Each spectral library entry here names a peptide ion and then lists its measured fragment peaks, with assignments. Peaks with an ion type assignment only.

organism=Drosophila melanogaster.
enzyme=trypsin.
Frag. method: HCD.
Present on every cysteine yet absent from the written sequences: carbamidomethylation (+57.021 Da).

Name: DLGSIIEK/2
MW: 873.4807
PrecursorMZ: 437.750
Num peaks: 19
102.06 4 imm. E
129.10 25 y1-H2O
130.09 10 y1-NH3
143.12 3 LG-CO internal
147.11 15 y1
171.11 2 LG internal
199.18 7 II-CO internal
201.12 100 a2
227.18 2 II internal
229.12 10 b2
243.14 2 IE internal
258.15 17 a3
276.16 11 y2
371.23 5 y3-H2O
389.24 10 y3
502.33 2 y4
589.36 5 y5
628.37 4 y6-H2O
646.38 49 y6
Assignment confidence: secure, 99%

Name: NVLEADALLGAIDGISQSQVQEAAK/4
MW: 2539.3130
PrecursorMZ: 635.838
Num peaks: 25
101.07 19 imm. Q
129.10 50 y1-H2O
130.09 26 y1-NH3
147.11 30 y1
186.12 100 a2
201.12 21 y2-NH3
214.12 42 b2
218.15 16 y2
258.11 18 ADA internal
286.14 30 IDG internal
289.19 29 y3
300.16 13 DAL internal
418.23 29 y4
509.27 15 b5-H2O
527.28 22 b5
546.29 27 y5
645.36 46 y6
696.32 28 b7-NH3
713.35 46 b7
773.42 20 y7
826.43 25 b8
860.45 50 y8
988.51 19 y9
1075.54 64 y10
1245.64 16 y12
Assignment confidence: secure, 99%

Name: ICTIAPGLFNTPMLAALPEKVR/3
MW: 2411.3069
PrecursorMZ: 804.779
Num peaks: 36
120.08 20 imm. F
133.04 5 imm. C(cam)
155.08 11 PG internal
175.12 14 y1
187.14 8 TI-CO internal
215.14 9 TI internal
246.13 10 a2
268.17 19 PGL internal
274.12 33 b2
286.18 6 TIA internal
337.19 8 PEK-H2O internal
355.20 4 PEK internal
357.16 33 b3-H2O
375.17 42 b3
402.28 5 y3
415.24 11 PGLF internal
446.21 26 CTIA internal
470.25 10 b4-H2O
484.26 6 PMLAA internal
529.28 11 PGLFN internal
541.28 5 b5-H2O
628.38 47 y5
630.33 14 PGLFNT internal
741.46 10 y6
812.50 16 y7
883.54 25 y8
918.52 5 y17-H2O²⁺
919.02 8 y17-NH3²⁺
927.52 59 y17²⁺
963.04 15 y18²⁺
996.62 10 y9
1127.67 7 y10
1224.72 100 y11
1325.77 16 y12
1439.81 17 y13
1586.87 7 y14
Assignment confidence: secure, 99%

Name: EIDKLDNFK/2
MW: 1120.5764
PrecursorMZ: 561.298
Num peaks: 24
102.06 8 a1
120.08 37 imm. F
129.10 100 y1-H2O
130.09 33 y1-NH3
147.11 47 y1
215.14 72 a2
225.12 10 b2-H2O
242.19 7 KL internal
243.13 8 b2
244.13 17 DK internal
294.18 13 y2
340.15 4 b3-H2O
357.21 5 IDK internal
408.23 19 y3
523.25 21 y4
552.29 20 prec-H2O²⁺
581.33 10 b5-H2O
636.34 31 y5
696.36 10 b6-H2O
764.44 13 y6
810.40 4 b7-H2O
861.45 5 y7-H2O
862.43 7 y7-NH3
879.46 43 y7
Assignment confidence: secure, 99%